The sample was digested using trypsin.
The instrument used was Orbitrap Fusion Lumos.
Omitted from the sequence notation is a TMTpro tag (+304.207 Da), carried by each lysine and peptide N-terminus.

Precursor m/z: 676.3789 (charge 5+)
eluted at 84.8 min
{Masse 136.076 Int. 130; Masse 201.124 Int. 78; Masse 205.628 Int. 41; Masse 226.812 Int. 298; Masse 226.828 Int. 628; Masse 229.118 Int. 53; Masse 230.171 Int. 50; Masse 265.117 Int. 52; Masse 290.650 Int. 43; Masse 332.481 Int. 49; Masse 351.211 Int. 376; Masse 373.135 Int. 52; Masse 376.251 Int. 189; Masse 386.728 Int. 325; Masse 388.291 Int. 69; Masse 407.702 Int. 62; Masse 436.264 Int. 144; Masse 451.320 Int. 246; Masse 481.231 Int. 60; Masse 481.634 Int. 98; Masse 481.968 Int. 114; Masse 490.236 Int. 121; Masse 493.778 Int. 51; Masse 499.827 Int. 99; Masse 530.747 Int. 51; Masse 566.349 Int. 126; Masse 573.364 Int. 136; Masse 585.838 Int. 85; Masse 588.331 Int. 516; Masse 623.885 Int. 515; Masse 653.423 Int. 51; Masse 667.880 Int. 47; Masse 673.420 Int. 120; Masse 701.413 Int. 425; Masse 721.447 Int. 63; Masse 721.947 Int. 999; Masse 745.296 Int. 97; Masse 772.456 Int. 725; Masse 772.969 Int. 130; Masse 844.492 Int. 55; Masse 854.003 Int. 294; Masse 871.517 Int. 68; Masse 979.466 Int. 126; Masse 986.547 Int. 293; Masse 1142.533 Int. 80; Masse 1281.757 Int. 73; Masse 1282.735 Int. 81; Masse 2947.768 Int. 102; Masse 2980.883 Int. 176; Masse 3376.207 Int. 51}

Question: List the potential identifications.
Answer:
* APDLAVDIAEGDTVYTPVTFKDK, 0.99

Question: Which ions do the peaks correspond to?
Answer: imm. Y 136.08, int. TV 201.12, int. DL 229.12, int. YT 265.12, int. AEGD 373.14, b1 376.25, y1 451.32, y7^3 481.63, y7^3+i 481.97, y3^2 499.83, y2 566.35, y4^2 573.36, b3 588.33, y5^2 623.89, y6^2 673.42, b4 701.41, y7^2 721.95, b5 772.46, y9^2 854.00, b6 871.52, b7 986.55

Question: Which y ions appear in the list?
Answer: y1, y2, y3, y4, y5, y6, y7 and y9.